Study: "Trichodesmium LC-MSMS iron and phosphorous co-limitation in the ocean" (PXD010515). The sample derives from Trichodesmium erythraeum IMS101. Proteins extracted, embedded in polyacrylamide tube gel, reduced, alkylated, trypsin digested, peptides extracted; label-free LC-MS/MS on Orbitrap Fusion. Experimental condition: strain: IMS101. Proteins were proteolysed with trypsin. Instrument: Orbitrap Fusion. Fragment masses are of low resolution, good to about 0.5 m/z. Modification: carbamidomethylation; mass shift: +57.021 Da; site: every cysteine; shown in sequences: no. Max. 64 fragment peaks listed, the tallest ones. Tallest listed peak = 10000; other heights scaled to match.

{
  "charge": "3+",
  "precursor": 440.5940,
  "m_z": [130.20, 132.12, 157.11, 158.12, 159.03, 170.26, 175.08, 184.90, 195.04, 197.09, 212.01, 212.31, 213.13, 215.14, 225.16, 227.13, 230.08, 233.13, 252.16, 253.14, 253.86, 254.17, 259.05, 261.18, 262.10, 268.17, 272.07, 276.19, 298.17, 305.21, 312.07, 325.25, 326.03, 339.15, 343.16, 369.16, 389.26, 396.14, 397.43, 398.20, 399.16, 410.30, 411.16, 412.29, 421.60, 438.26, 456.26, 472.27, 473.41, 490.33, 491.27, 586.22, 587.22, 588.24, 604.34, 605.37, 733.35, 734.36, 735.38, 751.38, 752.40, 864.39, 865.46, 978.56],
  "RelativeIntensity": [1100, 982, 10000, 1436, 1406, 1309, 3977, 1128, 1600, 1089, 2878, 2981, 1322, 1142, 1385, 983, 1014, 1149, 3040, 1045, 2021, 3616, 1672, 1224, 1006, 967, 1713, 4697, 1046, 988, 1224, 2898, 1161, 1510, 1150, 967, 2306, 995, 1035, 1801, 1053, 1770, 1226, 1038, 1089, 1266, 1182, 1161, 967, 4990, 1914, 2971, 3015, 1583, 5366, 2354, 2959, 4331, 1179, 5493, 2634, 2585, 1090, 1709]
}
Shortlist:
* AIGTLLFNTLTR [99%]
Modifications: none
Molecular formula: C60H102N16O17
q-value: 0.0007
Protein: heme oxygenase (biliverdin-producing) (Tery_0335, Q119L5)
Species: Trichodesmium erythraeum
Neutral mass: 1318.760 Da
What each peak is: y1 = 175.08, y2 = 276.19, y3 = 389.26, y4 = 490.33, y5 = 604.34, y6 = 751.38, y7 = 864.39, b4 = 343.16, b5 = 456.26, y4-H2O = 472.27, b5-H2O = 438.26, a2 or y1-H2O = 157.11, y4 M+1 = 491.27, y5 M+1 = 605.37, y6 M+1 = 752.40, y7 M+1 = 865.46